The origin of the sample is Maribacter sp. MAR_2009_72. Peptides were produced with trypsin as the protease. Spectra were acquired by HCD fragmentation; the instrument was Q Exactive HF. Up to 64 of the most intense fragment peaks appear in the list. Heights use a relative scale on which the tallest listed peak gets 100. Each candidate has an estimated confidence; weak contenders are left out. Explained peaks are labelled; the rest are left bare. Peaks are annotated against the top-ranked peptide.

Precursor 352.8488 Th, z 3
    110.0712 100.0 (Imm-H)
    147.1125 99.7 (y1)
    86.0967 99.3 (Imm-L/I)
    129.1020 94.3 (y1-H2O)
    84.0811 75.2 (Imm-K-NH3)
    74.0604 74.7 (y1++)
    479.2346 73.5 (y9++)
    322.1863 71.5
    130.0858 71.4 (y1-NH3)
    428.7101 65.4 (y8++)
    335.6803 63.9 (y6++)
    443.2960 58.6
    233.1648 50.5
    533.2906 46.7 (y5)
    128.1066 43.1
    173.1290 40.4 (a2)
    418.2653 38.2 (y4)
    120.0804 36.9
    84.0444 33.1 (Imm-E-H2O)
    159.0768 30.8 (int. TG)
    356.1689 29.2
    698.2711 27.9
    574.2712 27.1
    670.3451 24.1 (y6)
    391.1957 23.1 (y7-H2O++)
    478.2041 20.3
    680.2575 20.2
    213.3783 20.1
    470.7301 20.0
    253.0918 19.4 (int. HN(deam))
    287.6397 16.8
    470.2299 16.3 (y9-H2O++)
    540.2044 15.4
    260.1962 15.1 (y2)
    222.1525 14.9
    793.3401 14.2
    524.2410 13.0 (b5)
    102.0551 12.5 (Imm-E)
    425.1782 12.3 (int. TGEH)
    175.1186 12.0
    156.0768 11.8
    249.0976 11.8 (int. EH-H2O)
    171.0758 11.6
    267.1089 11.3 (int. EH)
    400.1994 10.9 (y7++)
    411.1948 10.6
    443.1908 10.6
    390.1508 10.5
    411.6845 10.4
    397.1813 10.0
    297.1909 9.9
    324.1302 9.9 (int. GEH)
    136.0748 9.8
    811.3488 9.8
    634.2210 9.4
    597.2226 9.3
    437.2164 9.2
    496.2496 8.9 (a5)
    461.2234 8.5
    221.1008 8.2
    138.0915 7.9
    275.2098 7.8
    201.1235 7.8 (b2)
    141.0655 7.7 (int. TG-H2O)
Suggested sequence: VTGEHN(deam)GTIK [99%]
Monoisotopic mass: 1055.5247 Da
Error: -0.2 ppm
Matched intensity: 65%
Cleavages seen: 8 of 9